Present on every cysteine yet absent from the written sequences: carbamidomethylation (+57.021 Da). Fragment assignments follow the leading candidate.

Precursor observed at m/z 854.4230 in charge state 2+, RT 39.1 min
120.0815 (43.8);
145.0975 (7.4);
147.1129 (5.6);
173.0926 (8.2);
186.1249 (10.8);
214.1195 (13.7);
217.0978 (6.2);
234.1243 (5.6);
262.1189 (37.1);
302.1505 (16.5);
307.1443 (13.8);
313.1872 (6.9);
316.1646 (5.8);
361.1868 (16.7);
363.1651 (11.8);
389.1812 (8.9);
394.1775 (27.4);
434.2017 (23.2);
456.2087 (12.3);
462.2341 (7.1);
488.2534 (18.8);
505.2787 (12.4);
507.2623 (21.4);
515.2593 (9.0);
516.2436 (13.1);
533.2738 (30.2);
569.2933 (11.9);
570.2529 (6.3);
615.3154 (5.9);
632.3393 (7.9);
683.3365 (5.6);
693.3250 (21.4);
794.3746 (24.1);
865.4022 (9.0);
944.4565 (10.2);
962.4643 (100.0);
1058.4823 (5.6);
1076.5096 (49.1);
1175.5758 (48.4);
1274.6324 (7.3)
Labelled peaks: 147.11 y(1) +K; 307.14 y(2) +C; 394.18 y(3) +S; 507.26 y(4) +I; 693.33 y(6) +GE; 794.37 y(7) +T; 865.40 y(8) +A; 962.46 y(9) +P; 1076.51 y(10) +N; 1175.58 y(11) +V; 1274.63 y(12) +V; 173.09 b(2) +AT; 434.20 b(4) +FN; 533.27 b(5) +V; 632.34 b(6) +V; 944.46 y(9)-H2O; 1058.48 y(10)-H2O; 302.15 b(3)-H2O; 515.26 b(5)-H2O; 516.24 b(5)-NH3; 615.32 b(6)-NH3; 145.10 a(2); 505.28 a(5); 186.12 int(NV-CO); 214.12 int(NV); 234.12 int(FN-CO); 262.12 int(FN); 313.19 int(NVV); 361.19 int(FNV); 363.17 int(TFN); 456.21 int(PATGE); 462.23 int(TFNV); 569.29 int(PATGEI); 120.08 Imm-F
Peptide candidates:
1. ATFNVVNPATGEISCK (secure)
Modified residues: only the fixed ones
Formula: C73H118N20O25S
Share of listed intensity explained: 93%
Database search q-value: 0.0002
Protein match: aldehyde dehydrogenase (NAD(+)) (SMACR_03900, A0A8S8ZNS5)
Stretches of unproven order: A1-T2, F3-N4, G11-E12

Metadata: The sample was taken from Sordaria macrospora. Experimental condition: genotype: wild type; medium: SWG medium. Peptides were produced with trypsin as the protease. Precursors were fragmented using HCD; instrument: Q Exactive HF.